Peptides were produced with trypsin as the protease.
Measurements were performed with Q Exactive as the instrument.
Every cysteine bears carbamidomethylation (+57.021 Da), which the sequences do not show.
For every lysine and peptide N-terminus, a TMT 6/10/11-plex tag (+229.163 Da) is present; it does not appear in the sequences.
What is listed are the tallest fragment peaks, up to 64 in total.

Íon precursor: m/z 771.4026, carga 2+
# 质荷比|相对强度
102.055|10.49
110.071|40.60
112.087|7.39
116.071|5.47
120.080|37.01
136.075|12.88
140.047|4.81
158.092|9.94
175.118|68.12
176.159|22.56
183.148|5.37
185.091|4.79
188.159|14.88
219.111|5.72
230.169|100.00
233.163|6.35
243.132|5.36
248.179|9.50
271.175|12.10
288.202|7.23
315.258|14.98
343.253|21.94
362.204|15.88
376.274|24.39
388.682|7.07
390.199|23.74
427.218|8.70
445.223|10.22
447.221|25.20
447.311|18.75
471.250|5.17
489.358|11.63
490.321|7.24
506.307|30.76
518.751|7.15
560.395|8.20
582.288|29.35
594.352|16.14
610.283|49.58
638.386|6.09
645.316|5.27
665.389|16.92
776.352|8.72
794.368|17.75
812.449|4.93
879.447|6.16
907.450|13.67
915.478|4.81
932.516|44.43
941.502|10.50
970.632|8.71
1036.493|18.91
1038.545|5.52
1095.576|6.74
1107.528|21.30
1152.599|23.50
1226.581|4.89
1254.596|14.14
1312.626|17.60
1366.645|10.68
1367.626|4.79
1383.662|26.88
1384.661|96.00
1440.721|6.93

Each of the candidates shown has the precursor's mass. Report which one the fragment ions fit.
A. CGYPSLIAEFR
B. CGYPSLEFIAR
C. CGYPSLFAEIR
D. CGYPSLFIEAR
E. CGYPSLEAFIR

E: CGYPSLEAFIR. b and y ions that find a matching peak: 9 for A, 11 for B, 11 for C, 9 for D and 14 for E.

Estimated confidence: 99%
Peaks accounted for: [(102.055, "immonium E"), (112.087, "immonium R-NH3"), (120.080, "immonium F"), (136.075, "immonium Y"), (158.092, "y1-NH3"), (175.118, "y1"), (185.091, "int(PS)"), (219.111, "int(AF)"), (230.169, "intact tag"), (243.132, "int(LE)"), (271.175, "y2-NH3"), (288.202, "y2"), (362.204, "a1"), (390.199, "b1"), (427.218, "int(PSLE)"), (447.221, "b2"), (506.307, "y4"), (582.288, "a3"), (610.283, "b3"), (776.352, "b5-H2O"), (794.368, "b5"), (907.450, "b6"), (932.516, "y8"), (1036.493, "b7"), (1095.576, "y9"), (1107.528, "b8"), (1152.599, "y10"), (1254.596, "b9")]